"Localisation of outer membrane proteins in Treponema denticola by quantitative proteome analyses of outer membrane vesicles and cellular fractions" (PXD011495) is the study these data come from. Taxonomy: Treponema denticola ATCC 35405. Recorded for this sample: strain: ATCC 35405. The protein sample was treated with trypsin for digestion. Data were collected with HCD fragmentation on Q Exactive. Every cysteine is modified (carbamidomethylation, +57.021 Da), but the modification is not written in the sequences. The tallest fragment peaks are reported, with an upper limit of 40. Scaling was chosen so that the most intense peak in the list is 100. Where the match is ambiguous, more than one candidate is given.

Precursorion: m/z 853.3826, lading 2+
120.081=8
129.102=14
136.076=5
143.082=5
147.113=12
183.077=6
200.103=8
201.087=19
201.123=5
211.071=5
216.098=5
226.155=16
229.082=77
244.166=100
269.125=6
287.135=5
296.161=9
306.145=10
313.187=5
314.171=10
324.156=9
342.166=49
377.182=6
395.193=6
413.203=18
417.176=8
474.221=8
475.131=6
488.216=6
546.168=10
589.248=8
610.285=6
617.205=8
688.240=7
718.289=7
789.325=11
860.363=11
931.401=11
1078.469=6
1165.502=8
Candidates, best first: {"[Acetyl]-ADIAQSFAAAEDDDPK": "probable"}
Modifications: acetylation on the N-terminus | Theoretical neutral mass: 1704.7479 Da | Error: +1.6 ppm | Cleavages seen: 13 of 15 | From protein: Cytoplasmic filament protein A (cfpA, Q73PF7) | Protein positions: 601-616 | Organism: Treponema denticola | Residues whose order the peaks leave open: A1-D2
Fragment assignments: 147.113 [y1]; 244.166 [y2]; 474.221 [y4]; 589.248 [y5]; 718.289 [y6]; 789.325 [y7]; 860.363 [y8]; 931.401 [y9]; 1078.469 [y10]; 1165.502 [y11]; 229.082 [b2]; 342.166 [b3]; 413.203 [b4]; 129.102 [y1-H2O]; 226.155 [y2-H2O]; 211.071 [b2-H2O]; 324.156 [b3-H2O]; 395.193 [b4-H2O]; 610.285 [b6-H2O]; 201.087 [a2]; 314.171 [a3]; 143.082 [AA internal]; 200.103 [AQ internal]; 216.098 [QS internal]; 269.125 [AQS-H2O internal]; 287.135 [AQS internal]; 306.145 [SFA internal]; 313.187 [IAQ internal]; 377.182 [SFAA internal]; 475.131 [EDDD internal]; 120.081 [imm(F)]